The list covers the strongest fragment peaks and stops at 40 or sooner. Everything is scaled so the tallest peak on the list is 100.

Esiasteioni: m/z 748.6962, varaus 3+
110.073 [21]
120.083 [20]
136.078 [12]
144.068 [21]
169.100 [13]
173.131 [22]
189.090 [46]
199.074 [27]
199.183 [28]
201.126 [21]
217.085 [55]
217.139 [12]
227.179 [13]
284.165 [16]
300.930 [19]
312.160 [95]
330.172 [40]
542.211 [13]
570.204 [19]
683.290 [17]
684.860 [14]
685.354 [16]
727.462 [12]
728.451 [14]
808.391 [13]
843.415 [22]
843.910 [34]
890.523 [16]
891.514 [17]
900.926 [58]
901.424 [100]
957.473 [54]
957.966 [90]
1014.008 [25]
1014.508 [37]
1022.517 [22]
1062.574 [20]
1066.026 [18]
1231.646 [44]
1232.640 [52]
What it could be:
- DTLLDAMDHPEDYPQ(deam)LTIR - more likely than not, 75%
- something else - less likely, 25%
Precursor neutral mass: 2243.067 Da
Assignments: 901.424 = y15^2; 312.160 = b3-H2O; 957.966 = y16^2; 217.085 = b2; 1232.640 = y10; 189.090 = a2; 330.172 = b3; 1014.508 = y17^2; 843.910 = y14^2; 199.183 = internal LL-CO; 199.074 = b2-H2O; 110.073 = imm(H); 891.514 = y7; 685.354 = y11^2; 728.451 = y6; 808.391 = y13^2; 227.179 = internal LL; 136.078 = imm(Y)

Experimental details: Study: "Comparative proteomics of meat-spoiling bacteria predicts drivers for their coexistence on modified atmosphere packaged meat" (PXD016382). Recorded for this sample: material: bacterial cells; medium: meat simulation medium; time: exponential growth phase. The peptides come from proteins digested with trypsin. For these measurements the instrument was Q Exactive HF-X and fragmentation was done by HCD.